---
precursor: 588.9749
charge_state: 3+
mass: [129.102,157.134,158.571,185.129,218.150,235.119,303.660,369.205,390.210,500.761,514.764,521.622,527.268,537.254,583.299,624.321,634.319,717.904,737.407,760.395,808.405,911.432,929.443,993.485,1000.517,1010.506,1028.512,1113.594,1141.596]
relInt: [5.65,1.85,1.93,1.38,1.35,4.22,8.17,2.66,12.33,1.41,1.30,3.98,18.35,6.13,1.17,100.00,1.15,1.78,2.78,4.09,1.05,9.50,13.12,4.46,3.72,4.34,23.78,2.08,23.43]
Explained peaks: 390.210 y4, 527.268 y5, 624.321 y6, 737.407 y7, 369.205 y7++, 717.904 y14++, 521.622 y15+++, 929.443 b9, 1028.512 b10, 514.764 b10++, 1141.596 b11, 303.660 y6-H2O++, 911.432 b9-H2O, 1010.506 b10-H2O, 1000.517 a10, 1113.594 a11, 583.299 p-NH3+++, 235.119 internal-PH
Interpretation: SDQNVRGATVLPHGTGR
Probability: 90%
Modified residues: none; Calculated monoisotopic mass: 1763.9027 Da; Explained intensity: 89%; Cleavages seen: 7 of 16; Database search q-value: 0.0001; Protein: Large ribosomal subunit protein uL1 (rplA, P0A7L2); Measured neutral mass: 1763.903 Da; Residues the ladder does not order: S1-D2, N4-T9, G14-R17

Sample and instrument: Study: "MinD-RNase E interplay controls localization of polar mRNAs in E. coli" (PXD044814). Sample source (organism): Escherichia coli. Experimental condition: strain: chi1488 (minicell-producing); material: minicells (cell poles); extract: anti-GFP pull-down of MS2-GFP-bound RNA, on-bead tryptic digest. The proteins were cleaved with trypsin. Measured on Q Exactive Plus. Processing: isotope clusters collapsed and converted to charge 1; other peaks left as measured.